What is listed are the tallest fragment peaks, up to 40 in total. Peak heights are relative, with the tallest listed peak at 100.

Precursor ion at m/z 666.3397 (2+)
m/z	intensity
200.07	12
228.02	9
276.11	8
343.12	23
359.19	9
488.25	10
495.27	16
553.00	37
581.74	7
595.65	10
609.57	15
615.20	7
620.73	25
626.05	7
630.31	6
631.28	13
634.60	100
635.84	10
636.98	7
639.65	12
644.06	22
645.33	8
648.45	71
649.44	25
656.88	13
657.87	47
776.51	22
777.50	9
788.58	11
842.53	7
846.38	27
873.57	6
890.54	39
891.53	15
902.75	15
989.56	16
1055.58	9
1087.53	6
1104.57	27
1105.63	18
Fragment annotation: 200.07 = a2, 228.02 = b2, 343.12 = b3, 359.19 = y3, 488.25 = y4, 495.27 = y8^2, 553.00 = y9^2, 609.57 = y10^2, 630.31 = y5-H2O, 631.28 = y5-NH3, 648.45 = y5, 649.44 = y5 iso1, 776.51 = y6, 777.50 = y6 iso1, 873.57 = y7-NH3, 890.54 = y7, 891.53 = y7 iso1, 989.56 = y8, 1087.53 = y9-NH3, 1104.57 = y9, 1105.63 = y9 iso1
Best candidate: (cam)-GLDVNKC(cam)EIAR (likely, 80%); alternatively other (unlikely, 20%)

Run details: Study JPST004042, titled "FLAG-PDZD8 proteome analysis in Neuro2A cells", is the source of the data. The sample comes from Mus musculus. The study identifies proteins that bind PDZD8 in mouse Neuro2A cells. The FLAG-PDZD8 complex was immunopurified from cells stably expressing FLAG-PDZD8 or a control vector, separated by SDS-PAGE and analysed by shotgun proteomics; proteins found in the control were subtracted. Experimental condition: strain: Neuro2A; material: cells; extract: anti-FLAG immunoprecipitate, SDS-PAGE separated. Proteins were proteolysed with trypsin. Instrument for these spectra: LTQ Orbitrap. The fragment scans are low resolution (about ±0.5 m/z).